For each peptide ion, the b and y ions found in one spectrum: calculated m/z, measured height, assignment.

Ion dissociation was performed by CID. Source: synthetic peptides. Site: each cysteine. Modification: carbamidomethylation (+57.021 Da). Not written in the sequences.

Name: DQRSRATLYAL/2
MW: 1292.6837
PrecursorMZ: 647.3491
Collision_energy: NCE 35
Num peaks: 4
580.3341 5 y(5)
581.8018 9 b(10) 2+
589.8356 100 y(10) 2+
894.5043 1 y(8)

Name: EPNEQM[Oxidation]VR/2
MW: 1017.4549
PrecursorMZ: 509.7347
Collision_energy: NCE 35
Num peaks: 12
175.1190 39 y(1)
227.1026 3 b(2)
274.1874 39 y(2)
275.1443 5 y(4) 2+
396.6871 68 y(6) 2+
421.2228 50 y(3)
445.2134 29 y(7) 2+
470.1881 13 b(4)
549.2814 100 y(4)
678.3239 11 y(5)
792.3669 8 y(6)
844.3505 5 b(7)

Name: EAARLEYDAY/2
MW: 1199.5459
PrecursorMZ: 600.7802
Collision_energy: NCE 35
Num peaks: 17
182.0812 22 y(1)
253.1183 9 y(2)
368.1452 5 y(3)
428.2252 4 b(4)
465.2218 2 y(7) 2+
474.7247 7 b(8) 2+
500.7404 38 y(8) 2+
510.2433 100 b(9) 2+
531.2086 13 y(4)
541.3093 3 b(5)
660.2512 3 y(5)
670.3519 14 b(6)
773.3352 2 y(6)
833.4152 10 b(7)
948.4421 11 b(8)
1000.4734 2 y(8)
1019.4792 54 b(9)